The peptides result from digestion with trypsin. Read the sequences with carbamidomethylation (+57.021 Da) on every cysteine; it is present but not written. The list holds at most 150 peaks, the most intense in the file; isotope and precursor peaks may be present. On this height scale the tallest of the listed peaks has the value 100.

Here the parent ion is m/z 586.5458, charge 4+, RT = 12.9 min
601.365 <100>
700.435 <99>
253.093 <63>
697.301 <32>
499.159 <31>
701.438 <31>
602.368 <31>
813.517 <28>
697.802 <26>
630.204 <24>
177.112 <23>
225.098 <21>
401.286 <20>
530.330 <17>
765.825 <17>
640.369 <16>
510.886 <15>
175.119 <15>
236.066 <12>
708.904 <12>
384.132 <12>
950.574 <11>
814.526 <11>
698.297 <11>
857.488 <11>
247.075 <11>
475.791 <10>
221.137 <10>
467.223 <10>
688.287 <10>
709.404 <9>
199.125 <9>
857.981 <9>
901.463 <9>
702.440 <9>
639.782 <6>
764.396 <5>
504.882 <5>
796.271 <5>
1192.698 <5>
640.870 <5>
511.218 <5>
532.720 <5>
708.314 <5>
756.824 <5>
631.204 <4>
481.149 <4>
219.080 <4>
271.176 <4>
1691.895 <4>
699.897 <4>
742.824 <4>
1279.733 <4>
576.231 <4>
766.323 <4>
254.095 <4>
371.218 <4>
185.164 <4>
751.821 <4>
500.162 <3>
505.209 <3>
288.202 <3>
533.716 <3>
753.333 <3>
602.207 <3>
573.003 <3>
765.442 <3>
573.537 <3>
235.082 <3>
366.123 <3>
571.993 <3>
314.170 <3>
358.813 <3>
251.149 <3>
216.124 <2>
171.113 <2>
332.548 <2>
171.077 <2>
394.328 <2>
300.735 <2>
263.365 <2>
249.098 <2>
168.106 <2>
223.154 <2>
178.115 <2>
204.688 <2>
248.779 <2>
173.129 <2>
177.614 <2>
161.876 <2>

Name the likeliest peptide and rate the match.
DHMDMPSLHSLEHLVAEIIR
How sure: confident

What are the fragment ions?
VA internal 171.113; y1+ 175.119; MD-CO internal 219.080; LH-CO internal 223.154; a2+ 225.098; b2-H2O+ 235.082; MD internal 247.075; LH internal 251.149; b2+ 253.093; b2+ iso1 254.095; y2-NH3+ 271.176; y2+ 288.202; AEI internal 314.170; b3-H2O+ 366.123; b3+ 384.132; y3+ 401.286; HSLE internal 467.223; y8++ 475.791; b4-H2O+ 481.149; b4+ 499.159; b4+ iso1 500.162; b13+++ 510.886; b13+++ iso1 511.218; y4+ 530.330; b9++ 532.720; y15+++ 571.993; b10++ 576.231; y5+ 601.365; a5+ 602.207; y5+ iso1 602.368; b5+ 630.204; b5+ iso1 631.204; y11++ 640.369; y11++ iso1 640.870; b12-H2O++ 688.287; b12++ 697.301; b12++ iso1 697.802; b12++ iso2 698.297; y12-H2O++ 699.897; y6+ 700.435; y6+ iso1 701.438; y6+ iso2 702.440; y12++ 708.904; y12++ iso1 709.404; b13-H2O++ 756.824; y13++ 765.442; b13++ 765.825; b13++ iso1 766.323; b7-H2O+ 796.271; y7+ 813.517; y7+ iso1 814.526; y15++ 857.488; y15++ iso1 857.981; y8+ 950.574; y10+ 1192.698; y11+ 1279.733

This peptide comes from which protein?
S-ribosylhomocysteine lyase (luxS, O24931, Helicobacter pylori), residues 50 to 69.

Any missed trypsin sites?
Missed sites: 0.